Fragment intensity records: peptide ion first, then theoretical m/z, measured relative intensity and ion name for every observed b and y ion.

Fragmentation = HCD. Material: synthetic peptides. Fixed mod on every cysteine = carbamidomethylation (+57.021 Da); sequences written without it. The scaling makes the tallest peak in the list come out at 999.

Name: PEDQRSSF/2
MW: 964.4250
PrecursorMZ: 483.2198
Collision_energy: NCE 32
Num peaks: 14
166.086 100 y1
227.103 200 b2
253.118 30 y2
313.648 30 b5++
342.130 100 b3
357.164 30 b6++
400.680 60 b7++
496.251 60 y4
624.310 709 y5
626.289 20 b5
713.321 10 b6
739.337 749 y6
800.353 40 b7
868.380 999 y7

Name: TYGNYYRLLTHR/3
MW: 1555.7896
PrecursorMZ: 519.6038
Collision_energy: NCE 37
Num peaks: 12
175.119 240 y1
265.118 30 b2
312.178 40 y2
398.251 10 y6++
413.226 60 y3
479.783 40 y7++
526.310 40 y4
561.314 50 y8++
618.336 80 y9++
639.394 70 y5
646.847 999 y10++
728.378 210 y11++

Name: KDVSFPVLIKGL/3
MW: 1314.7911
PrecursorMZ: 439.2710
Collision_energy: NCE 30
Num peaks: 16
132.102 40 y1
189.123 20 y2
244.129 60 b2
272.197 40 y5++
317.218 470 y3
337.679 70 b6++
343.198 30 b3
370.257 290 y7++
430.230 110 b4
430.302 220 y4
543.386 440 y5
577.298 999 b5
642.455 120 y6
674.351 40 b6
739.508 50 y7
773.419 80 b7

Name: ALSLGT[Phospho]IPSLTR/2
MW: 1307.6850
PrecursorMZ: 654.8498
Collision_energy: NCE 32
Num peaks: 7
175.119 70 y1
185.128 180 b2
272.160 240 b3
573.336 999 y5
686.420 170 y6
924.455 80 y8
1124.571 100 y10

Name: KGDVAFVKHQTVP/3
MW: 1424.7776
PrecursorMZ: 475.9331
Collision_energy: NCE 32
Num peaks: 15
116.071 999 y1
186.124 20 b2
215.139 50 y2
301.151 90 b3
355.203 20 y6++
400.219 90 b4
471.256 140 b5
491.777 60 b9++
555.806 80 b10++
606.330 210 b11++
618.325 120 b6
655.864 110 b12++
717.393 90 b7
845.488 30 b8
982.547 20 b9

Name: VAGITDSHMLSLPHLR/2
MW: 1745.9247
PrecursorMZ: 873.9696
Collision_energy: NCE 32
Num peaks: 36
171.113 170 b2
175.119 210 y1
228.134 440 b3
288.203 80 y2
341.218 60 b4
425.262 60 y3
442.266 20 b5
522.315 999 y4
552.311 150 y9++
557.293 50 b6
595.827 150 y10++
635.399 230 y5
644.325 40 b7
653.340 80 y11++
703.864 300 y12++
722.431 609 y6
730.372 10 b14++
760.406 90 y13++
781.384 200 b8
788.917 350 y14++
824.435 280 y15++
835.515 709 y7
912.424 210 b9
966.555 799 y8
1025.508 160 b10
1103.614 430 y9
1112.541 80 b11
1190.646 370 y10
1225.625 80 b12
1305.673 310 y11
1406.721 569 y12
1459.736 20 b14
1519.805 20 y13
1572.820 30 b15
1576.826 70 y14
1647.864 10 y15

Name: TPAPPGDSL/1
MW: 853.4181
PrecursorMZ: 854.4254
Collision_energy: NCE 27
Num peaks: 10
199.108 20 b2
270.145 20 b3
367.198 50 b4
488.235 70 y5
521.272 10 b6
585.288 999 y6
636.299 50 b7
656.325 110 y7
723.331 20 b8
753.378 20 y8

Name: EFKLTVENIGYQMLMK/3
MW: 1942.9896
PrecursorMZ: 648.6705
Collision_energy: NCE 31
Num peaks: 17
147.113 100 y1
278.153 112 y2
391.237 87 y3
407.204 25 y6++
518.297 12 b4
522.278 112 y4
619.345 37 b5
650.336 137 y5
718.413 50 b6
813.400 212 y6
834.447 12 y14++
847.456 62 b7
870.421 999 y7
899.449 12 b15++
961.499 225 b8
983.505 87 y8
1097.548 62 y9